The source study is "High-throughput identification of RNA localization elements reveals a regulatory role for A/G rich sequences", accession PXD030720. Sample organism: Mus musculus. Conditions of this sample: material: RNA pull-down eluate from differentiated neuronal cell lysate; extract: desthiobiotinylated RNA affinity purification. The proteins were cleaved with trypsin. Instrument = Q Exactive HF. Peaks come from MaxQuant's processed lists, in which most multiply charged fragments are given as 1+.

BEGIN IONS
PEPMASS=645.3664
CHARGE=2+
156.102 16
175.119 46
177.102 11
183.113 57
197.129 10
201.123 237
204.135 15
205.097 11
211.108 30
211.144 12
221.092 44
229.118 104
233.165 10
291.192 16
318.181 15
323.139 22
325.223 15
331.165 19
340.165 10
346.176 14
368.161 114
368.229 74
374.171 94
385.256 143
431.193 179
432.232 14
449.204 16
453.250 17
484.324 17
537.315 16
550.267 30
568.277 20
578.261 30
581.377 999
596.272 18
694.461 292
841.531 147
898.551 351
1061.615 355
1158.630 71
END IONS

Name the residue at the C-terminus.
Residue: arginine (R).

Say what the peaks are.
175.119 y1
385.256 y3
484.324 y4
581.377 y5
291.192 y5++
694.461 y6
841.531 y7
898.551 y8
1061.615 y9
229.118 b2
449.204 b4
596.272 b5
368.229 y3-NH3
211.108 b2-H2O
374.171 b3-H2O
431.193 b4-H2O
578.261 b5-H2O
201.123 a2
568.277 a5
177.102 int(GF-CO)
197.129 int(PV)
205.097 int(GF)
211.144 int(LP)
221.092 int(YG)
318.181 int(GFL)
368.161 int(YGF)

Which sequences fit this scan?
1) EVYGFLPVPLR	secure, 99%

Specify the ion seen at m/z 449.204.
It is b4 at m/z 449.204: the first 4 residues (EVYG), charge 1+.

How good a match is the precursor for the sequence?
The calculated m/z comes out at 645.3663, for an error of +0.2 ppm.

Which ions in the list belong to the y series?
y1, y3, y4, y5, y6, y7, y8 and y9.